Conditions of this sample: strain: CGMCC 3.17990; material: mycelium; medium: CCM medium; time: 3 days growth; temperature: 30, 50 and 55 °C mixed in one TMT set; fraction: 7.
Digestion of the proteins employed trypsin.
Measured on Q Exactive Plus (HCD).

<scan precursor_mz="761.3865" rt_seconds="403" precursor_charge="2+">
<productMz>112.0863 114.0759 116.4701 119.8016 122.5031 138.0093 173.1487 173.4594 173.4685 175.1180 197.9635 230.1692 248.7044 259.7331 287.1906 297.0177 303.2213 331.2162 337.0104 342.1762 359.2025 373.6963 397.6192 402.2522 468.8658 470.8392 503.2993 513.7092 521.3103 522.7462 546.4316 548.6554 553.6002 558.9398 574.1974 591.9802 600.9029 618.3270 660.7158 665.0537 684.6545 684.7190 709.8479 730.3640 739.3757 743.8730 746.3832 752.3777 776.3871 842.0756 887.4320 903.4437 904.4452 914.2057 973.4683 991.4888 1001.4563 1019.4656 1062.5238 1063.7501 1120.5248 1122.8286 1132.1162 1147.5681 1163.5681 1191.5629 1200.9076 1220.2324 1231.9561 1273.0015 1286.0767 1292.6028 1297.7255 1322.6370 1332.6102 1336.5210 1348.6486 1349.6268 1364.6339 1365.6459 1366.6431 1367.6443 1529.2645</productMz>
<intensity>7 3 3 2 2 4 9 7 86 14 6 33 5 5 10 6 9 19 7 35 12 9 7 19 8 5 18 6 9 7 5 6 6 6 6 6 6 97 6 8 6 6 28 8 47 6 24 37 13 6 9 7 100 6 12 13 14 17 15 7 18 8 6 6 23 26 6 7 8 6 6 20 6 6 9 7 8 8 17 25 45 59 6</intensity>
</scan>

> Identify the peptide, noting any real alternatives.
(+229.16)-TATN(+0.98)QSSAATPSR
Certainty: near certain, 99%

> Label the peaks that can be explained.
Imm-R-NH3 = 112.0863, y1 = 175.1180, tag ion = 230.1692, a1 = 303.2213, b1 = 331.2162, y3-NH3 = 342.1762, y3 = 359.2025, b2 = 402.2522, b3 = 503.2993, b4 = 618.3270, b5 = 746.3832, p-H2O^2 = 752.3777, y8 = 776.3871, y9 = 904.4452, b8-H2O = 973.4683, b8 = 991.4888, y10-H2O = 1001.4563, y10 = 1019.4656, b9 = 1062.5238, y11 = 1120.5248, b10 = 1163.5681, y12 = 1191.5629

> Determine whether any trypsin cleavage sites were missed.
Count: 0.

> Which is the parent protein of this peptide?
non-specific serine/threonine protein kinase (CTHT_0023350, G0S4S4, Chaetomium thermophilum), residues 298 to 310.

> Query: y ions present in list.
y1, y3, y8, y9, y10, y11 and y12.